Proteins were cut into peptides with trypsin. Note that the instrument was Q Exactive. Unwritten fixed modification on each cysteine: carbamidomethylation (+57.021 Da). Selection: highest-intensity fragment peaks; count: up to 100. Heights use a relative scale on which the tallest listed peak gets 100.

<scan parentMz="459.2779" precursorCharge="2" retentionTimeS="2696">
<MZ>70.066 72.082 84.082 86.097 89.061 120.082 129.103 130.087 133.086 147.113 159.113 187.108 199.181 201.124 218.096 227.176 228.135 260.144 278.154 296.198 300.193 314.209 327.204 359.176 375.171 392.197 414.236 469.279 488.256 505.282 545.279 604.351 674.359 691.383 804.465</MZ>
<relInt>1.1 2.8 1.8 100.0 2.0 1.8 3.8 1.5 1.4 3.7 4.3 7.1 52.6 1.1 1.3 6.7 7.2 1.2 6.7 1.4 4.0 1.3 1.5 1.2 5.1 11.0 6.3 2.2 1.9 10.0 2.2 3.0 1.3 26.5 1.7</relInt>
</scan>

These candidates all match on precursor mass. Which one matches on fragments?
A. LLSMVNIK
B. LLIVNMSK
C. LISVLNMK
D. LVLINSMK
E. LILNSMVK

C - LISVLNMK. b and y ions matched to peaks: 6 for A, 4 for B, 9 for C, 3 for D and 4 for E.

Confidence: 0.99
Assignments: {"Imm-V": 72.082, "Imm-K-NH3": 84.082, "Imm-L/I": 86.097, "y1-H2O": 129.103, "y1-NH3": 130.087, "y1": 147.113, "internal SV-CO": 159.113, "internal SV": 187.108, "a2": 199.181, "internal IS": 201.124, "b2": 227.176, "internal LN": 228.135, "y2-H2O": 260.144, "y2": 278.154, "b3-H2O": 296.198, "internal ISV": 300.193, "b3": 314.209, "internal VLN": 327.204, "internal LNM": 359.176, "y3-NH3": 375.171, "y3": 392.197, "internal SVLN": 414.236, "y4-NH3": 488.256, "y4": 505.282, "y5": 604.351, "y6-NH3": 674.359, "y6": 691.383, "y7": 804.465}